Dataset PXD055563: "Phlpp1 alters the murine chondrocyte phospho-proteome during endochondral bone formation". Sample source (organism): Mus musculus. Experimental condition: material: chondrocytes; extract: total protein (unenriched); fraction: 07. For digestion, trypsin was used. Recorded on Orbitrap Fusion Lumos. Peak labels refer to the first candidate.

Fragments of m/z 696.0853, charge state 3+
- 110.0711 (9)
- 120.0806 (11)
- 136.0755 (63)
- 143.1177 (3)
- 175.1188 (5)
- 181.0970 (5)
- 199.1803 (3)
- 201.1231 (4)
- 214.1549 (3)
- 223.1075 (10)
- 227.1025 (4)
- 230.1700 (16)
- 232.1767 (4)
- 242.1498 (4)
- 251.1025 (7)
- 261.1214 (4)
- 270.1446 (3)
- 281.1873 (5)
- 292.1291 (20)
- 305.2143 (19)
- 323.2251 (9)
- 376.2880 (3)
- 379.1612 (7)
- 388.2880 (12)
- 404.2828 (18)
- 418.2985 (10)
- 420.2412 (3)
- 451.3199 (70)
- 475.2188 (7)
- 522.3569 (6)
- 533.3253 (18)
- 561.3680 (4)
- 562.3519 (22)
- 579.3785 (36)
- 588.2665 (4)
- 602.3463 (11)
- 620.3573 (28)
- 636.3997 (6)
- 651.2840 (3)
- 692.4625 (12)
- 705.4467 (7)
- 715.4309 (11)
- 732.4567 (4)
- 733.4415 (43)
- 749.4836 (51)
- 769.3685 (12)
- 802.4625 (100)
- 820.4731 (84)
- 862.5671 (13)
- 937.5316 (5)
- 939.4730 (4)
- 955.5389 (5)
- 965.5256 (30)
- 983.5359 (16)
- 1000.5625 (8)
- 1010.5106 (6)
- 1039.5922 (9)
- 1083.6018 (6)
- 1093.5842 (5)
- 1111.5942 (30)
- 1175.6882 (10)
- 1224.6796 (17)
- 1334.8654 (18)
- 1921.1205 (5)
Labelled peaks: [(136.0755, "Y immonium"), (201.1231, "int SL"), (214.1549, "int QL-CO"), (223.1075, "int SY-CO"), (242.1498, "int QL"), (251.1025, "int SY"), (292.1291, "int YQ"), (305.2143, "tag ion"), (376.2880, "a1"), (379.1612, "int SYQ"), (404.2828, "b1"), (451.3199, "y1"), (533.3253, "b2"), (561.3680, "y2-H2O"), (562.3519, "y2-NH3"), (579.3785, "y2"), (602.3463, "b3-H2O"), (620.3573, "b3"), (692.4625, "y3"), (705.4467, "a4"), (715.4309, "b4-H2O"), (732.4567, "y4-NH3"), (733.4415, "b4"), (749.4836, "y4"), (802.4625, "b5-H2O"), (820.4731, "b5"), (862.5671, "y5"), (955.5389, "a6"), (965.5256, "b6-H2O"), (983.5359, "b6"), (1083.6018, "a7"), (1093.5842, "b7-H2O"), (1111.5942, "b7"), (1224.6796, "b8")]
Assignment: (+304.21)-VESLSYQLLGLQK(+304.21) [99%]
Formula: C83[13C]14H162N18[15N]4O27
Calculated monoisotopic mass: 2085.2331 Da
Bonds covered: 12 of 12
Observed mass: 2085.234 Da